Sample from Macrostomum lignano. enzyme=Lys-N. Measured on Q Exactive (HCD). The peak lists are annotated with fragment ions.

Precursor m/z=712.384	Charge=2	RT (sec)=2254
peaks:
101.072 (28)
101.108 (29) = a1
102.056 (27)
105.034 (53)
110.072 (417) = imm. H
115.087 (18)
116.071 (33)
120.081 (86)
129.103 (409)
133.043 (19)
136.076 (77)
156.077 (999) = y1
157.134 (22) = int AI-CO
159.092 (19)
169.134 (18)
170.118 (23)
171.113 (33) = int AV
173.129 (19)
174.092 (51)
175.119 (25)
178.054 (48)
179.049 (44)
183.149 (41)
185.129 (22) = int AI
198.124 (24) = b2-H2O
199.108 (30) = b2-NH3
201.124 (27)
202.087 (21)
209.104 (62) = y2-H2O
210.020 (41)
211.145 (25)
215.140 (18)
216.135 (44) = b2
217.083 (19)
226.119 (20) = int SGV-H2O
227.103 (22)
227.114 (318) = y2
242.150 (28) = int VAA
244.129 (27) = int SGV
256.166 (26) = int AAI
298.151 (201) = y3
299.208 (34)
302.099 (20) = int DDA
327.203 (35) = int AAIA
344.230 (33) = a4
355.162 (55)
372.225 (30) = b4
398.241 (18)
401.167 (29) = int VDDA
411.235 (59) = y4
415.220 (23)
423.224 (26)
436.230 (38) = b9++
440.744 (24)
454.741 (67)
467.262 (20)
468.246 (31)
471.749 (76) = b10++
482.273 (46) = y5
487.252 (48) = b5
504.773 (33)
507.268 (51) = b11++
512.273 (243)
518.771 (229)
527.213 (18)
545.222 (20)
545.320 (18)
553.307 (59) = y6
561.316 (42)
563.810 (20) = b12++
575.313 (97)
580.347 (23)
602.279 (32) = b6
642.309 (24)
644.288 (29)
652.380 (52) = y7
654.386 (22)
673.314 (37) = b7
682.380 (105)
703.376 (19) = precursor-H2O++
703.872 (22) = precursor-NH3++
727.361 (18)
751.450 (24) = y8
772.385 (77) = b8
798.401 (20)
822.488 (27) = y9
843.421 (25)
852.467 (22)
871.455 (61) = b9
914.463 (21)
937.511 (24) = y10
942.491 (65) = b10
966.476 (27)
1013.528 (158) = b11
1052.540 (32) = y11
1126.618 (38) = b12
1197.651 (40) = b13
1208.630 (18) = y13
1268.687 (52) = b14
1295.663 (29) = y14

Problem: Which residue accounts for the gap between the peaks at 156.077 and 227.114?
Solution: Gap 71.037: alanine (A), residue mass 71.037.

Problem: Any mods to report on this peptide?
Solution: No.

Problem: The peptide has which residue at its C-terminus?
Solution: That is histidine (H).

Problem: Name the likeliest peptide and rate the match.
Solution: KSGVDDAVVAAIAAH (very high)

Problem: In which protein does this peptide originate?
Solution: Glucose-6-phosphate isomerase (BOX15_Mlig031053g1, A0A267GYV6), residues 464 to 478 (not unique: other genes encoding it, 2).